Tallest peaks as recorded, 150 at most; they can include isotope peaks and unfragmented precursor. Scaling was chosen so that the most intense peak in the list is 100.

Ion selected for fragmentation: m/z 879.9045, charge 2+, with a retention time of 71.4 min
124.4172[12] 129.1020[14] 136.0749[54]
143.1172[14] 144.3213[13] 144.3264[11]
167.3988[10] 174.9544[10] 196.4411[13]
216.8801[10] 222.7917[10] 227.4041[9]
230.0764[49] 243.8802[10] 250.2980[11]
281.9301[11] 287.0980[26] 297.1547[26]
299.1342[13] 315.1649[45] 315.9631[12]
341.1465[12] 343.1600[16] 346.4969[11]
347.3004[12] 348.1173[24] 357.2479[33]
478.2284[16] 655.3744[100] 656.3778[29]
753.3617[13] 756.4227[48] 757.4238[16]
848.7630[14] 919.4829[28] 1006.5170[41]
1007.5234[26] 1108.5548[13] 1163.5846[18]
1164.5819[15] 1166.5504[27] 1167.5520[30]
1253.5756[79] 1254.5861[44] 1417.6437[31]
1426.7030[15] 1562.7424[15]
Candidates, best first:
#1 GDGLYSC[Carbamidomethyl]SYTPNSPLK | 99%
PTMs: carbamidomethylation on C7; Chemical formula: C76H115N19O27S; Theoretical neutral mass: 1757.7931 Da; Bond coverage: 9 of 15; Organism: Sparus aurata
Marked peaks:
| m/z | ion |
|---|---|
| 129.1020 | y1-H2O |
| 136.0749 | imm Y |
| 230.0764 | b3 |
| 299.1342 | int PNS |
| 315.1649 | a4 |
| 343.1600 | b4 |
| 357.2479 | y3 |
| 655.3744 | y6 |
| 656.3778 | y6 13C |
| 756.4227 | y7 |
| 757.4238 | y7 13C |
| 919.4829 | y8 |
| 1006.5170 | y9 |
| 1007.5234 | y9 13C |
| 1166.5504 | y10 |
| 1167.5520 | y10 13C |
| 1253.5756 | y11 |
| 1254.5861 | y11 13C |

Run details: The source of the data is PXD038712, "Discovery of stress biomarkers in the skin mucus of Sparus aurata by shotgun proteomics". Sample from Sparus aurata. The sample: material: skin mucus; treatment: hypoxia. Digest: trypsin. The mass spectrometer was Q Exactive.